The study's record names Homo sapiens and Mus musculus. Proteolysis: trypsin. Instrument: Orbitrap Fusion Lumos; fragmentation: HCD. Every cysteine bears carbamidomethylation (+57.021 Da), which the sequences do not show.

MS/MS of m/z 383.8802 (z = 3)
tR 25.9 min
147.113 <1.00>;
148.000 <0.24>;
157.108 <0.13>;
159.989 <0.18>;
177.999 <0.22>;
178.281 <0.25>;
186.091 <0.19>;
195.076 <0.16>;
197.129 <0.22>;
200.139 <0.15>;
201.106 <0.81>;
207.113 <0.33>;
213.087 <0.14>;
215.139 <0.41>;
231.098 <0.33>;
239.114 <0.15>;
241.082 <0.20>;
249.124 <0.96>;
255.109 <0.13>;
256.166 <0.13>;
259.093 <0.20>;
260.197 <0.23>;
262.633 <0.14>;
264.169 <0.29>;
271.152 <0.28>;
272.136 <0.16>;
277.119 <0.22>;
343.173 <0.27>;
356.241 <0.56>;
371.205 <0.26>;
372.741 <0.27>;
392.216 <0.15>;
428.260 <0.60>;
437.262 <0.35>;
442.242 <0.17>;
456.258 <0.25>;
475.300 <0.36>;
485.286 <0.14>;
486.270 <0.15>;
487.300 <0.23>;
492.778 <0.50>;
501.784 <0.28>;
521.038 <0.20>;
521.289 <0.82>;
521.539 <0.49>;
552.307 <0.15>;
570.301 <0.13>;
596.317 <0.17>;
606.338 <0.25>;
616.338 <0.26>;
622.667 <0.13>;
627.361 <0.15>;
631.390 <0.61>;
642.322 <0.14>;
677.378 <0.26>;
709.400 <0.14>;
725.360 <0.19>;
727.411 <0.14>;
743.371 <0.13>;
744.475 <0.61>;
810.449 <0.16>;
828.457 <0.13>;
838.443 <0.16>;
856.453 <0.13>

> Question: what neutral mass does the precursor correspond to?
1148.619 Da. Working: subtract the proton mass 1.00728 from the m/z, then multiply by 3.

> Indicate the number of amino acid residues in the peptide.
9 residues in total.

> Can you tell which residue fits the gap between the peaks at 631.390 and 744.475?
Between the peaks lies a gap of 113.085, matching leucine or isoleucine (L/I), for which the residue mass is 113.084.

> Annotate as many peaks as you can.
  147.113 y1
  249.124 a2
  631.390 y5
  744.475 y6
  428.260 y7-H2O 2+
  492.778 y8-H2O 2+
  437.262 y7 2+
  501.784 y8 2+
  372.741 y6 2+
  260.197 y2
  277.119 b2
  485.286 int(LNRT)

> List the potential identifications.
1. FEELNRTLK (prob. 0.99)

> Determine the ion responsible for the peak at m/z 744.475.
You are looking at y6 at m/z 744.475, which corresponds to the last 6 residues (LNRTLK), charge 1+.

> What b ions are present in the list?
b2.

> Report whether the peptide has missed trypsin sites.
Cleavage was missed after R6, for a total of 1.

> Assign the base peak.
The ion y1 gives the peak at m/z 147.113; it corresponds to the last residue (K), charge 1+.